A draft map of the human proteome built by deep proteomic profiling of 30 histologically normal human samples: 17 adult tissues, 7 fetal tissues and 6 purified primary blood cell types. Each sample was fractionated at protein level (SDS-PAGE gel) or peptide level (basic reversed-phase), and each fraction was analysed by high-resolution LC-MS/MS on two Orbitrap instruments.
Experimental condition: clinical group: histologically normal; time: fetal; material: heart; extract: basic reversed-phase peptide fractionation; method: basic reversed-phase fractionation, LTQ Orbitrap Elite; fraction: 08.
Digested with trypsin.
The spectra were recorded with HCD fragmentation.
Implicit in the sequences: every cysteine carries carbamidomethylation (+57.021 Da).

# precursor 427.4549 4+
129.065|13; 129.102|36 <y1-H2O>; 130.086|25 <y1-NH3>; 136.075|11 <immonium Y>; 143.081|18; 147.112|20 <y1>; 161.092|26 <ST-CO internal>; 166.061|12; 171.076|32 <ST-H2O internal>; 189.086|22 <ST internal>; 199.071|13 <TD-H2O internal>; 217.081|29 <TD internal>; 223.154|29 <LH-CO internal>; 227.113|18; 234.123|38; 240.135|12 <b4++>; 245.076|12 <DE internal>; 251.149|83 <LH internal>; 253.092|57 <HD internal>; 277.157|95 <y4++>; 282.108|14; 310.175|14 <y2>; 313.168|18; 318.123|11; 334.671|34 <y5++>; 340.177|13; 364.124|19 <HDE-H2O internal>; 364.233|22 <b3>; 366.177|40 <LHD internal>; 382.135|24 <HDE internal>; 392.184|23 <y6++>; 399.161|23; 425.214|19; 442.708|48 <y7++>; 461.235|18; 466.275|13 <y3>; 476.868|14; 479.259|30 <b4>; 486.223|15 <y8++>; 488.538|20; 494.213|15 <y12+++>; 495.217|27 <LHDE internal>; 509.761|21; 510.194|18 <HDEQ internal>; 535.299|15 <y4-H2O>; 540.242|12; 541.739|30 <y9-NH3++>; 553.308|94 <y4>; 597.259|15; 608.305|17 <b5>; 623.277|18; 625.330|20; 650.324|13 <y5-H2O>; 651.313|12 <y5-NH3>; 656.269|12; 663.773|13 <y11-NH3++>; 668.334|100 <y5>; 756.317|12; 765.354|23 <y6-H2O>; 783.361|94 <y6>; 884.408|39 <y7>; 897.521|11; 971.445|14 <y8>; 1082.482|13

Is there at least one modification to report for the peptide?
No reportable modification.

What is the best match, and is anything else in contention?
LLHDEQSTDDSRYK [99%]